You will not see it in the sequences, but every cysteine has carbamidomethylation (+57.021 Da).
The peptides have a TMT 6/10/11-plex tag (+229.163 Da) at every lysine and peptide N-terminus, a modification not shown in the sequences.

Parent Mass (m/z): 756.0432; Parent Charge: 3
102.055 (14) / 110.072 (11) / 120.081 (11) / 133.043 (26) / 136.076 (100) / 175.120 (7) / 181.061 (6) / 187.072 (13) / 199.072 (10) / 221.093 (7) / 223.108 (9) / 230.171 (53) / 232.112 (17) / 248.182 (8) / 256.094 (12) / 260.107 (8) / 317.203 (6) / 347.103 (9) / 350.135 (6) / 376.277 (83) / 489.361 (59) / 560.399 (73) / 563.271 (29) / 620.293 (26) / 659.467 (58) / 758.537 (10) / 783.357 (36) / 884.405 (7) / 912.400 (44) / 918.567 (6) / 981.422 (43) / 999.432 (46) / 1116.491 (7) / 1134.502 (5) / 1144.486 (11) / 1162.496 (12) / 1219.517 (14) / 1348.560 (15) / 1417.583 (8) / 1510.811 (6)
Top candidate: SMDGYESYGECVVALK, probability 99%
PTMs: only the fixed ones
Elemental formula: C93[13C]8H158N20[15N]2O32S2
Mass error: +0.6 ppm
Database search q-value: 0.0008
Protein match: Phosphatidylinositol 3,4,5-trisphosphate 5-phosphatase 2 (INPPL1, O15357)
Measured neutral mass: 2265.108 Da
Peak identities:
136.076 → Y immonium
376.277 → y1
560.399 → y3
489.361 → y2
659.467 → y4
230.171 → tag ion
999.432 → b7
912.400 → b6
981.422 → b7-H2O
783.357 → b5
563.271 → b3
133.043 → C(cam) immonium
620.293 → b4
232.112 → int CV-CO
1348.560 → b10
102.055 → E immonium
1219.517 → b9
187.072 → int GE
1162.496 → b8
1144.486 → b8-H2O
758.537 → y5
347.103 → int GEC
260.107 → int CV
221.093 → int GY
884.405 → a6
918.567 → y6
350.135 → int GYE
317.203 → b1
1134.502 → a8

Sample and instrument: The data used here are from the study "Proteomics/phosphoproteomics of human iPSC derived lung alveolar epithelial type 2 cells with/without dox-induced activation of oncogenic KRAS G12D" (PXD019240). Taxon: Homo sapiens. Experimental condition: strain: iPSC line with NKX2-1 GFP and SFTPC tdTomato reporters; material: iPSC-derived alveolar epithelial type 2 cells; genotype: doxycycline-inducible KRAS G12D in AAVS1; extract: whole proteome; tmt mix: doxycycline vs vehicle. Proteolysis: trypsin. Measured on Q Exactive HF-X. Note that fragments of known charge are reported as if singly charged.